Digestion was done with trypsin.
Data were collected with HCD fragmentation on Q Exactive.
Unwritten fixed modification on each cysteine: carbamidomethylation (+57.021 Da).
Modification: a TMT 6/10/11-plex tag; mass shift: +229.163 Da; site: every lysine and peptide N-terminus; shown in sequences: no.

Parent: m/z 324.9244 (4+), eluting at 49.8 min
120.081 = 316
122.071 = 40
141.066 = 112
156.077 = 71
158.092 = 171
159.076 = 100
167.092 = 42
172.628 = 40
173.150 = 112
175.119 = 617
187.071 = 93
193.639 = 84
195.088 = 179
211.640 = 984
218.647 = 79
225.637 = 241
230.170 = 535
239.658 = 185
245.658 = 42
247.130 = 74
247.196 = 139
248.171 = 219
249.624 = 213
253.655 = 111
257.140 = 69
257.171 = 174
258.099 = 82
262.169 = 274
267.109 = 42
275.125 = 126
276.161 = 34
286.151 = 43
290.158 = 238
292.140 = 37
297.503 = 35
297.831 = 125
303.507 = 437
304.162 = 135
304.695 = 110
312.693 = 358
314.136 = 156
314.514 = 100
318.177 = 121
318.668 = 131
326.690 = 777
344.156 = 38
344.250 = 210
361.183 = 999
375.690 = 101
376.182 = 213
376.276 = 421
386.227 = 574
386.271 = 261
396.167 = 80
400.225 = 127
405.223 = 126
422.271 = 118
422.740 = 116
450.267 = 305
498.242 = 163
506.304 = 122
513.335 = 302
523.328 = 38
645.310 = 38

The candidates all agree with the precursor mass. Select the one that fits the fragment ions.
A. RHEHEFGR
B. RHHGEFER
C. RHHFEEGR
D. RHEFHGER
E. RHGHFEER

RHEFHGER, option D. The matched b and y ions number 7 for A, 6 for B, 6 for C, 12 for D and 6 for E.

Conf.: very strong
Fragment ions:
ion	m/z
immonium F	120.081
y(1)-NH3	158.092
y(1)	175.119
b(1)++	193.639
tag ion	230.170
y(4)++	249.624
b(2)-NH3++	253.655
b(2)++	262.169
y(2)-H2O	286.151
y(2)	304.162
b(3)-NH3++	318.177
b(3)++	326.690
y(3)-NH3	344.156
y(3)	361.183
b(1)	386.271
b(4)++	400.225
y(4)	498.242
b(2)-NH3	506.304
b(2)	523.328
y(5)	645.310